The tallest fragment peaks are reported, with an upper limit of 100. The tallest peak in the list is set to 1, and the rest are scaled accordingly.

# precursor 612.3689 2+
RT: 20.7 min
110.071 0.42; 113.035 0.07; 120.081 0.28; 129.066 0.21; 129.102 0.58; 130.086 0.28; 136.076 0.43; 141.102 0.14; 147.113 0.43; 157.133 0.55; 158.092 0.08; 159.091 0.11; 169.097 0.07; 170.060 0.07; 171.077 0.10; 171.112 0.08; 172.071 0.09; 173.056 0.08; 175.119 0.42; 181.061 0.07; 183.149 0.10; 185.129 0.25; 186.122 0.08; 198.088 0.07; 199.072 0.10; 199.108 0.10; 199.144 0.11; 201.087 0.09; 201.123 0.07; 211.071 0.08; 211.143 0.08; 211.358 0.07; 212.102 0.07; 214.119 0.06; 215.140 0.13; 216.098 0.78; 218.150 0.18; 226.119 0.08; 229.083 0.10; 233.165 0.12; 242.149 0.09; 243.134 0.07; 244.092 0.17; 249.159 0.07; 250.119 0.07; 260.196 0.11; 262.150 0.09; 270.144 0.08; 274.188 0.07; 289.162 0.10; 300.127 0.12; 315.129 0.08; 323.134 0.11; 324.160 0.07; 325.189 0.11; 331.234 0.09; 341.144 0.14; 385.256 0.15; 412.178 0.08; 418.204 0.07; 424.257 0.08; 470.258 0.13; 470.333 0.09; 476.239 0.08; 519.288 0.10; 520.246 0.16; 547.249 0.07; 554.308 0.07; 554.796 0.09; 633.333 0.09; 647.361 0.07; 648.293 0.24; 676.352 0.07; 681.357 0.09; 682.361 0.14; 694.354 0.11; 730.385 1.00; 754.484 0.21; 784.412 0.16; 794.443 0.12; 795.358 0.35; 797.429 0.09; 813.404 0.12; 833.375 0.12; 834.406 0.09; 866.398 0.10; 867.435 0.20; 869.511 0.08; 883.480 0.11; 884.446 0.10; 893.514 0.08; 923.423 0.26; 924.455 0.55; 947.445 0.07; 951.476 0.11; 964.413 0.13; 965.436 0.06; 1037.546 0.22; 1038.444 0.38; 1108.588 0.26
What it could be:
* [Delta:H(2)C(2)]-LSKDPNIVIAK: 0.35
Observed mass: 1222.723 Da
Annotated peaks: y1-18 (129.102), y1-17 (130.086), y1 (147.113), a2 (199.144), y2-17 (201.123), y2 (218.150), y3 (331.234), b4 (470.258), b6 (681.357), y7 (754.484), b7 (794.443), y8 (869.511), b8 (893.514)

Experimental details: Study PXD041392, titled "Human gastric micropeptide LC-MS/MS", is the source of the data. Material from Homo sapiens was analysed. The sample: extract: 3-10 kDa ultrafiltration fraction. Enzyme used for proteolysis: trypsin. Acquisition details: instrument Orbitrap Fusion Lumos, fragmentation HCD.